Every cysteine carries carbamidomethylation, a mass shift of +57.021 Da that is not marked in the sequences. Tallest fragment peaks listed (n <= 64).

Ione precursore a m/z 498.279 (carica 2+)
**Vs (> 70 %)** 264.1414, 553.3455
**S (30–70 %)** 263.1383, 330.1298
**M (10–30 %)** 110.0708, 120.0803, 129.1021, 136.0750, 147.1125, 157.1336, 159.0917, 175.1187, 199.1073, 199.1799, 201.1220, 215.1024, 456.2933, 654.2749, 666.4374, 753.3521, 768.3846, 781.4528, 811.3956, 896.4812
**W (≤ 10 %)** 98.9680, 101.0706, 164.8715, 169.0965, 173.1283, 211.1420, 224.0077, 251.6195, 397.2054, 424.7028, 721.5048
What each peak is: 175.1187 y1, 456.2933 y4, 553.3455 y5, 781.4528 y7, 896.4812 y8, 215.1024 b2, 330.1298 b3
Assignment: VDDLPPALR
P(correct): 99%
Modified residues: none | Molecular formula: C44H74N12O14 | Bonds covered: 6 of 8 | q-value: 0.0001 | From protein: Protein GOLM2 (GOLM2, Q6P4E1) | Protein positions: 262-270 | Species: Homo sapiens | Precursor neutral mass: 994.543 Da

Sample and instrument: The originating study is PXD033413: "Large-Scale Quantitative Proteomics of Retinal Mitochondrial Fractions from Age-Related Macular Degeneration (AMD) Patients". This sample is of Homo sapiens origin. Sample conditions: material: retinal pigment epithelium, organelle-enriched fraction; clinical group: early AMD (Minnesota Grading System stage 2). Proteolysis was carried out with trypsin. Instrument of acquisition: Orbitrap Fusion Lumos.